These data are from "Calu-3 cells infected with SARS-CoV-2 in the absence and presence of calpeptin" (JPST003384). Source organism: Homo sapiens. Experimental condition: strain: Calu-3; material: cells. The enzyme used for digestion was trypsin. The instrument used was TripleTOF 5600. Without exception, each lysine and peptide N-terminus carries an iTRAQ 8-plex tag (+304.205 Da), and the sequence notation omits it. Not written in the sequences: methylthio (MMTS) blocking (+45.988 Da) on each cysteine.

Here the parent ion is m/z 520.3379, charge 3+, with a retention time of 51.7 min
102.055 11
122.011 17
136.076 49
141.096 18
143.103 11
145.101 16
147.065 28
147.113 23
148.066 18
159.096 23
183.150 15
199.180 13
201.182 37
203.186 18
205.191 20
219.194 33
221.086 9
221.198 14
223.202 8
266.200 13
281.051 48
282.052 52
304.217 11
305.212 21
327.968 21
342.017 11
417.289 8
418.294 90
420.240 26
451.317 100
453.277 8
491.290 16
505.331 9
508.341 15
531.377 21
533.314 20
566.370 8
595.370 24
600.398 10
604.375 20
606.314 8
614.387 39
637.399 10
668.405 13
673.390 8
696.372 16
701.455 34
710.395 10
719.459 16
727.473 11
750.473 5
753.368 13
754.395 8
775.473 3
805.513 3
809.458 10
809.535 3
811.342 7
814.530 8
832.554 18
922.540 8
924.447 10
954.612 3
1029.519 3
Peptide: LISTLIYK, 0.99
PTMs: only the fixed ones
Molecular formula: C60[13C]14H127N15[15N]2O18
Mass error: -2.4 ppm
Intensity explained: 35%
Backbone bonds with an ion: 6 of 7
Protein: Exportin-1 (XPO1, O14980)
Residues: 246-253
Measured neutral mass: 1557.992 Da
Peaks accounted for: 451.317 -> y1, 614.387 -> y2, 727.473 -> y3, 418.294 -> b1, 531.377 -> b2, 719.459 -> b4, 832.554 -> b5, 600.398 -> b3-H2O, 701.455 -> b4-H2O, 814.530 -> b5-H2O, 136.076 -> Y immonium, 305.212 -> intact tag